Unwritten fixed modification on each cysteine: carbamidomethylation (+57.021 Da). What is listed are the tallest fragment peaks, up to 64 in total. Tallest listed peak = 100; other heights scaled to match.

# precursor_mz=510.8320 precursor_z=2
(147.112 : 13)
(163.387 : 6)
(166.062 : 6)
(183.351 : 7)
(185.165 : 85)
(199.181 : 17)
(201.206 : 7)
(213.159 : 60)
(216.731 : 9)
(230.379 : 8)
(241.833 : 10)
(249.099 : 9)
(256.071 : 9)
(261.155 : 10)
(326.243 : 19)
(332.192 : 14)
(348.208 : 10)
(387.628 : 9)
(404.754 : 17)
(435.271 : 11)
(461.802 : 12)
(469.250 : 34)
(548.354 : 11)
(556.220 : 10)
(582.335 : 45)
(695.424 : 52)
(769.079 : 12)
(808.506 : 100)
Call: VLLLLHANK [99%]
Modifications: none
Formula: C48H85N13O11
Error: +0.3 ppm
Stretches of unproven order: V1-L2
Assigned peaks: 147.112: y1, 185.165: a2, 213.159: b2, 261.155: y2, 326.243: b3, 332.192: y3, 404.754: y7²⁺, 435.271: internal-LLHA, 469.250: y4, 582.335: y5, 695.424: y6, 808.506: y7

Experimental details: The sample was prepared from Arabidopsis thaliana. Digestion enzyme: trypsin.